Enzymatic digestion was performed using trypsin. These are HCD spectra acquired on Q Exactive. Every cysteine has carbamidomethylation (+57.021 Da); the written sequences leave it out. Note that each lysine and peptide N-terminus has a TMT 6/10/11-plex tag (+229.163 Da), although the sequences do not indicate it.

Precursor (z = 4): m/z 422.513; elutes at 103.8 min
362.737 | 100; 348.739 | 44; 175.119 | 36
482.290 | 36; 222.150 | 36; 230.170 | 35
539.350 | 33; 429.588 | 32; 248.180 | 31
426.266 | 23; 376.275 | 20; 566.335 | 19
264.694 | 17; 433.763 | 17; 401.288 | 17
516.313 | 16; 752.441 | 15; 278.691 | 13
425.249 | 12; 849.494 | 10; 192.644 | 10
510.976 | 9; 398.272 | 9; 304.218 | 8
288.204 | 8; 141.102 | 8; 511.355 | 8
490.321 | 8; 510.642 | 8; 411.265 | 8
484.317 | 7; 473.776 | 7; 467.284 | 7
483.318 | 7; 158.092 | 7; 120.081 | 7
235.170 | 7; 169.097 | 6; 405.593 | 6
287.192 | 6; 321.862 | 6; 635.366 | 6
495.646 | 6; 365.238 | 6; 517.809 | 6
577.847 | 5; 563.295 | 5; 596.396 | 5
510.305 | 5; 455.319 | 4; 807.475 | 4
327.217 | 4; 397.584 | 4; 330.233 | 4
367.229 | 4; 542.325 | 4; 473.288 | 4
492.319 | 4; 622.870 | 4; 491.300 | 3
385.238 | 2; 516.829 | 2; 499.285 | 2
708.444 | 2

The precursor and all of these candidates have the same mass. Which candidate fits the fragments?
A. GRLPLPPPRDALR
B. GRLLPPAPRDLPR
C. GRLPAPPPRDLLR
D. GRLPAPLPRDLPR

Answer: C
In terms of matched b and y ions, the counts are 10 for A, 7 for B, 18 for C and 14 for D.

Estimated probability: 99%
Peak assignments:
PA-CO internal	141.102
y1-NH3+	158.092
PA internal	169.097
y1+	175.119
b2++	222.150
intact tag	230.170
b3++	278.691
b1+	287.192
y2+	288.204
y8+++	321.862
b4++	327.217
b5++	362.737
y6++	385.238
y3+	401.288
b6++	411.265
y7-NH3++	425.249
b2-NH3+	426.266
b10+++	429.588
y7++	433.763
b11+++	467.284
y8-H2O++	473.288
y8-NH3++	473.776
y8++	482.290
y4-NH3+	499.285
y4+	516.313
y9++	517.809
b3-NH3+	539.350
PPPRD internal	563.295
y10++	566.335
b10-NH3++	635.366
y6-NH3+	752.441
y7-NH3+	849.494